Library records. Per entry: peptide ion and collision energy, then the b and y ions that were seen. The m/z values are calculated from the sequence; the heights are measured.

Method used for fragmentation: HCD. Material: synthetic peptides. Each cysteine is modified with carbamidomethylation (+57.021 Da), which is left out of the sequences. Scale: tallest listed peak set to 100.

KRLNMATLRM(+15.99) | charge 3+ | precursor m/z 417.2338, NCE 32
166.053 (31%) y1
256.669 (9%) b4++
268.647 (4%) y4++
285.203 (6%) b2
322.154 (16%) y2
322.189 (4%) b5++
357.708 (4%) b6++
398.287 (9%) b3
435.238 (38%) y3
464.773 (9%) b8++
512.330 (44%) b4
536.286 (100%) y4
561.300 (5%) y9++
607.323 (49%) y5
643.371 (13%) b5
714.408 (4%) b6
738.364 (5%) y6

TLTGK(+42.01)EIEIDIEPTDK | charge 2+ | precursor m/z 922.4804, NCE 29
147.113 (4%) y1
215.139 (30%) b2
262.140 (9%) y2
316.187 (9%) b3
363.187 (4%) y3
373.208 (2%) b4
460.240 (100%) y4
543.314 (8%) b5
589.283 (23%) y5
672.356 (11%) b6
702.367 (16%) y6
736.380 (2%) y12++
785.440 (6%) b7
815.415 (4%) y14++
817.394 (35%) y7
914.483 (6%) b8
930.478 (27%) y8
1027.567 (2%) b9
1059.520 (50%) y9
1142.594 (5%) b10
1172.604 (42%) y10
1301.647 (44%) y11
1471.753 (7%) y12
1528.774 (17%) y13
1629.822 (12%) y14

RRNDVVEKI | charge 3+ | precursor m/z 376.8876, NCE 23
132.102 (20%) y1
260.197 (4%) y2
271.643 (38%) b4++
321.178 (6%) b5++
370.712 (16%) b6++
389.239 (2%) y3
435.233 (54%) b7++
488.308 (3%) y4
499.281 (100%) b8++
542.279 (3%) b4
587.376 (6%) y5

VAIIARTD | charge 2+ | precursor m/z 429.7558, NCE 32
171.113 (32%) b2
235.092 (3%) y2
284.197 (7%) b3
288.161 (2%) y5++
344.703 (1%) y6++
391.194 (5%) y3
462.231 (63%) y4
575.315 (100%) y5
688.399 (75%) y6
759.436 (47%) y7

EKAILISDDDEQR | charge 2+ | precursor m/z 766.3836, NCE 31
175.119 (6%) y1
258.145 (29%) b2
303.178 (18%) y2
329.182 (47%) b3
432.220 (16%) y3
442.266 (27%) b4
547.247 (14%) y4
555.350 (16%) b5
662.274 (19%) y5
668.434 (11%) b6
701.862 (8%) y12++
755.466 (2%) b7
777.301 (15%) y6
864.333 (98%) y7
870.493 (1%) b8
977.417 (89%) y8
1090.501 (100%) y9
1100.547 (1%) b10
1203.585 (35%) y10
1229.590 (1%) b11
1274.622 (42%) y11

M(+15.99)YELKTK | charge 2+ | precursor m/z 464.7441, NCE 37
147.113 (100%) y1
248.160 (86%) y2
311.106 (36%) b2
376.255 (44%) y3
440.149 (34%) b3
489.340 (51%) y4
618.382 (55%) y5
781.445 (38%) y6

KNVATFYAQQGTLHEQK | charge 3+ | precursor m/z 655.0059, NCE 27
147.113 (5%) y1
271.140 (1%) y4++
275.171 (4%) y2
342.214 (8%) b3
378.206 (1%) y6++
404.214 (4%) y3
406.717 (1%) y7++
412.719 (3%) b7++
413.251 (3%) b4
448.237 (3%) b8++
470.746 (2%) y8++
512.267 (2%) b9++
514.298 (2%) b5
534.775 (3%) y9++
541.273 (8%) y4
570.294 (5%) y10++
576.296 (2%) b10++
651.826 (5%) y11++
654.357 (31%) y5
655.330 (100%) b12++
661.367 (14%) b6
725.360 (4%) y12++
755.405 (3%) y6
775.884 (8%) y13++
811.402 (35%) y14++
812.426 (23%) y7
824.430 (12%) b7
844.923 (3%) b15++
860.936 (5%) y15++
895.467 (9%) b8
908.952 (2%) b16++
940.485 (10%) y8
1023.526 (4%) b9
1068.543 (6%) y9
1139.580 (5%) y10

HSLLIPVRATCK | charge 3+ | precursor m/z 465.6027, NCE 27
147.113 (14%) y1
225.098 (46%) b2
307.143 (7%) y2
338.182 (11%) b3
416.229 (54%) y7++
451.266 (50%) b4
458.790 (4%) b8++
472.771 (23%) y8++
479.228 (4%) y4
529.313 (20%) y9++
544.832 (7%) b10++
564.350 (20%) b5
585.855 (45%) y10++
624.848 (16%) b11++
629.371 (86%) y11++
734.398 (4%) y6
831.451 (100%) y7
944.535 (11%) y8
1057.619 (4%) y9